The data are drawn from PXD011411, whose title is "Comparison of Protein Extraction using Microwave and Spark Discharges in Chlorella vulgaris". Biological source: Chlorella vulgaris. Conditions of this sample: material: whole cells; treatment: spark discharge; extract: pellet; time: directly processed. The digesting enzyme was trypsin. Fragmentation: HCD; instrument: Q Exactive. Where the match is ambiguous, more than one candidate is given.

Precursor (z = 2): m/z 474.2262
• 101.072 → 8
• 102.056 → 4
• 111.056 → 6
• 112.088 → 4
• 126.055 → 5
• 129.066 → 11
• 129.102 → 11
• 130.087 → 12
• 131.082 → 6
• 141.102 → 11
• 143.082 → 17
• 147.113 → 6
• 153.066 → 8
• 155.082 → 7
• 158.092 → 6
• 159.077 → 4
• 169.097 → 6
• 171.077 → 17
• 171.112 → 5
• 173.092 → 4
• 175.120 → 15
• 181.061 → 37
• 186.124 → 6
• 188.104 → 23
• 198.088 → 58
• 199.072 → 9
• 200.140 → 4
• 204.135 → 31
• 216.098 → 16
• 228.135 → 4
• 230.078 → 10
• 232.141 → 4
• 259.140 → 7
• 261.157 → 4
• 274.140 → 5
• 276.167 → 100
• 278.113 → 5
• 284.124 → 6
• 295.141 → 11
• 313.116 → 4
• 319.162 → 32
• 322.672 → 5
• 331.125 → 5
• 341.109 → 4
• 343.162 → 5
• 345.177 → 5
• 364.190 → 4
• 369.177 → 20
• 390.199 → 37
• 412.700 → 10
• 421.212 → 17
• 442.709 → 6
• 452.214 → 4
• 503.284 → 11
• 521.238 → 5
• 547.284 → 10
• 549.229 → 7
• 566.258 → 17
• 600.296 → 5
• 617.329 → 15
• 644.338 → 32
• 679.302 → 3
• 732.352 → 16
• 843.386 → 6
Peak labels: y1 147.113, y2 319.162, y3 390.199, y4 503.284, y5 617.329, y6 732.352, b2 216.098, b3 331.125, y1-18 129.102, y1-17 130.087, y5-17 600.296, b2-18 198.088, b2-17 199.072, b3-18 313.116, a2 188.104, DNL internal 343.162
Likeliest peptide: NTDNLAD[Carbamidomethyl]K
Confidence: favoured
Other contenders: none